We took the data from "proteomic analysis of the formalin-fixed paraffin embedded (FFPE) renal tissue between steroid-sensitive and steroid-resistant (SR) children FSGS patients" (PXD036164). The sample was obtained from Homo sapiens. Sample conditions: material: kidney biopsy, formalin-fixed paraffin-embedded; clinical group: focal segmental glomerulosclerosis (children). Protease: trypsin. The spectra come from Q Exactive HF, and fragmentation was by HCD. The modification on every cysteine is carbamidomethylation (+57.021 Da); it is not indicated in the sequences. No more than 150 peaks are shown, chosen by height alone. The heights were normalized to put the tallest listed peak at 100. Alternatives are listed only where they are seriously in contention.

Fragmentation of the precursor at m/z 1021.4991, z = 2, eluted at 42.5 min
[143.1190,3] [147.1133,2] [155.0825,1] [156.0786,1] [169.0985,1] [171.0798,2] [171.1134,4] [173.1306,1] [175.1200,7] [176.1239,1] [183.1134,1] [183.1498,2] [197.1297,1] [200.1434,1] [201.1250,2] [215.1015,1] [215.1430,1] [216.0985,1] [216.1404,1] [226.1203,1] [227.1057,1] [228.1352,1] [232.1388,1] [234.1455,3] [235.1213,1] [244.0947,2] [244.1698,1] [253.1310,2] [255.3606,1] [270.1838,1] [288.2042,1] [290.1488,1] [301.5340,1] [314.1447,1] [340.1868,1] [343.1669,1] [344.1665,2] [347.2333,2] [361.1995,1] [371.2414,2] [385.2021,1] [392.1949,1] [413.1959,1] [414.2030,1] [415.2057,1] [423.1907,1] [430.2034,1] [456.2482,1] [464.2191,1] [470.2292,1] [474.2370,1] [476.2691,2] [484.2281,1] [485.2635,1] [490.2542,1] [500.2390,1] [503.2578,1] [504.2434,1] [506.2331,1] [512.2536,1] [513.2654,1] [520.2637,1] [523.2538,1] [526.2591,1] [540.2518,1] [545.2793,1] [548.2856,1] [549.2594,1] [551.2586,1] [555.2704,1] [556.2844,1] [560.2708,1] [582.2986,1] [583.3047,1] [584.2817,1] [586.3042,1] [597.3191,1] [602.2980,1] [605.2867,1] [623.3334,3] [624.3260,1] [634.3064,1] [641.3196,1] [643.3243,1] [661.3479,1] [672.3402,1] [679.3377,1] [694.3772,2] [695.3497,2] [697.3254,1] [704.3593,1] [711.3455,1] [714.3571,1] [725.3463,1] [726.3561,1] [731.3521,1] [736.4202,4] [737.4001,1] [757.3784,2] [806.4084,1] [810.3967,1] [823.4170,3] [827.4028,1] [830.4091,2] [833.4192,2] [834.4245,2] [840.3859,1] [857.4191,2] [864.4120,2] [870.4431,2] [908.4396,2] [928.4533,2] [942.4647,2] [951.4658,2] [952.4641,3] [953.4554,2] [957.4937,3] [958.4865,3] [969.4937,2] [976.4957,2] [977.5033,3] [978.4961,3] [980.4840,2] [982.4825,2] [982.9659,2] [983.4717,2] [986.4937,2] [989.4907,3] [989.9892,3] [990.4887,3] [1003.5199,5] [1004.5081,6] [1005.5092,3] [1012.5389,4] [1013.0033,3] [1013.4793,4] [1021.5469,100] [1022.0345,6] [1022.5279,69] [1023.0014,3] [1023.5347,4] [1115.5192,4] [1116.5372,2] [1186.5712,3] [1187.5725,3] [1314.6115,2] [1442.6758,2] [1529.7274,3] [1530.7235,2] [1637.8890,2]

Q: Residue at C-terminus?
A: Lysine, symbol K.

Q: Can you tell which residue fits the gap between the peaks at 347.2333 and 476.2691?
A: Spacing 129.0358 -> glutamate (E), residue mass 129.0426.

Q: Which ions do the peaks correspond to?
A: 147.1133 = y1+ +K, 234.1455 = y2+ +S, 347.2333 = y3+ +I, 476.2691 = y4+ +E, 623.3334 = y5+ +F, 694.3772 = y6+ +A, 823.4170 = y7+ +E, 952.4641 = y8+ +Q(+0.98), 1115.5192 = y9+ +Y, 1186.5712 = y10+ +A, 1314.6115 = y11+ +Q, 1442.6758 = y12+ +Q, 1529.7274 = y13+ +S, 171.1134 = b2+ +GI, 270.1838 = b3+ +V, 385.2021 = b4+ +D, 513.2654 = b5+ +Q, 806.4084 = y7-NH3+, 549.2594 = y9-H2O++, 582.2986 = b6-H2O+, 711.3455 = b7-NH3+, 143.1190 = a2+, 456.2482 = internal-IVDQ, 1187.5725 = y10+ isotope, 1530.7235 = y13+ isotope

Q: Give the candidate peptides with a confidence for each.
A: GIVDQSQQAYQ(+0.98)EAFEISK (confident)

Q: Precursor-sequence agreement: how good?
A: A theoretical m/z of 1021.4893 puts the error at +9.6 ppm.

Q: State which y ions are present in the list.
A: y1, y2, y3, y4, y5, y6, y7, y8, y9, y10, y11, y12 and y13.